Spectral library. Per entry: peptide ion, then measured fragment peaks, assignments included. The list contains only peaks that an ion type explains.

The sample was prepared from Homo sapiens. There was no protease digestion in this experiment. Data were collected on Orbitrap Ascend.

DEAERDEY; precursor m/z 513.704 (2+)
(136.076,227) (immonium Y)
(182.081,220) (y1)
(217.082,363) (a2)
(245.077,216) (b2)
(472.217,39) (int AERD)
(573.263,33) (a5)
(582.256,102) (y4)
(601.260,55) (b5)
(693.286,37) (y5-H2O)
(711.295,187) (y5)
(716.288,58) (b6)
(764.323,43) (y6-H2O)
(782.333,999) (y6)
(845.332,157) (b7)
Confidence: 0.99

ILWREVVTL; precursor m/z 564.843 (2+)
(132.102,71) (y1)
(159.091,164) (immonium W)
(173.129,62) (int VT-CO)
(199.180,208) (a2)
(201.124,132) (int VT)
(215.139,265) (y2-H2O)
(233.150,444) (y2)
(399.237,76) (b6²⁺)
(698.402,98) (b5)
(769.474,47) (a6)
(797.468,515) (b6)
(868.540,268) (a7)
(884.492,83) (y7-H2O)
(896.536,999) (b7)
(902.511,506) (y7)
(969.590,91) (a8)
(979.575,151) (b8-H2O)
(997.585,306) (b8)
(1015.597,101) (y8)
Confidence: 0.99

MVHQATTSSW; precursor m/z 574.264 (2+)
(110.071,156) (immonium H)
(159.092,452) (immonium W)
(205.097,999) (y1)
(274.119,85) (y2-H2O)
(292.129,936) (y2)
(368.175,164) (b3)
(496.235,229) (b4)
(567.271,311) (b5)
(650.312,92) (b6-H2O)
(668.321,256) (b6)
(751.356,303) (b7-H2O)
(769.367,216) (b7)
(838.388,349) (b8-H2O)
(856.396,153) (b8)
(917.409,64) (y8)
(925.429,492) (b9-H2O)
(943.434,163) (b9)
Confidence: 0.99

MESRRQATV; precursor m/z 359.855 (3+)
(118.086,29) (y1)
(219.134,39) (y2)
(233.096,44) (a2)
(261.090,18) (b2)
(574.332,16) (y5)
(660.325,50) (b5)
(760.389,44) (a6)
(788.386,65) (b6)
(817.464,381) (y7)
(831.425,158) (a7)
(859.421,70) (b7)
(928.496,278) (y8-H2O)
(932.473,334) (a8)
(942.460,119) (b8-H2O)
(946.507,999) (y8)
(960.468,100) (b8)
Confidence: 0.99